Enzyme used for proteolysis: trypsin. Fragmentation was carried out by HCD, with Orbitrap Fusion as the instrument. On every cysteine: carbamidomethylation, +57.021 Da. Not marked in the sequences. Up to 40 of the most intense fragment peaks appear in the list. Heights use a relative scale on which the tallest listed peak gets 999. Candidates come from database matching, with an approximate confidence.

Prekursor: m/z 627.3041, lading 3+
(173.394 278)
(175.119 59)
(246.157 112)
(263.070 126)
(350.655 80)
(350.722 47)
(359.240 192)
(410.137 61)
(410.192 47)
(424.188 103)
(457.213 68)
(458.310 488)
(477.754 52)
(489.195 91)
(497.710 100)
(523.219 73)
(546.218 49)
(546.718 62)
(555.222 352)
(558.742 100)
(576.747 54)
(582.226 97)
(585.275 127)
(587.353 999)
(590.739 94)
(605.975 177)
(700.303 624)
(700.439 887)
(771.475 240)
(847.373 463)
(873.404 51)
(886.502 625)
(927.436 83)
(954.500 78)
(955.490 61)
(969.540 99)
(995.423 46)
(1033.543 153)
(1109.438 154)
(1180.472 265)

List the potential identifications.
ARDNQDFM(ox)DALEVIAR (secure)

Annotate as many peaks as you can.
m/z 175.119: y1
m/z 246.157: y2
m/z 263.070: M(ox)D internal
m/z 350.655: b6++
m/z 350.722: y6++
m/z 359.240: y3
m/z 410.137: DFM(ox) internal
m/z 424.188: b7++
m/z 457.213: b4
m/z 458.310: y4
m/z 489.195: b8-NH3++
m/z 497.710: b8++
m/z 546.218: b9-H2O++
m/z 546.718: b9-H2O++ isotope
m/z 555.222: b9++
m/z 582.226: b10-NH3++
m/z 585.275: b5
m/z 587.353: y5
m/z 590.739: b10++
m/z 605.975: parent-CH4SO+++
m/z 700.303: b6
m/z 700.439: y6
m/z 771.475: y7
m/z 847.373: b7
m/z 886.502: y8
m/z 969.540: y9-CH4SO
m/z 1033.543: y9
m/z 1109.438: b9
m/z 1180.472: b10

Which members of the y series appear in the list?
y1, y2, y3, y4, y5, y6, y7, y8 and y9.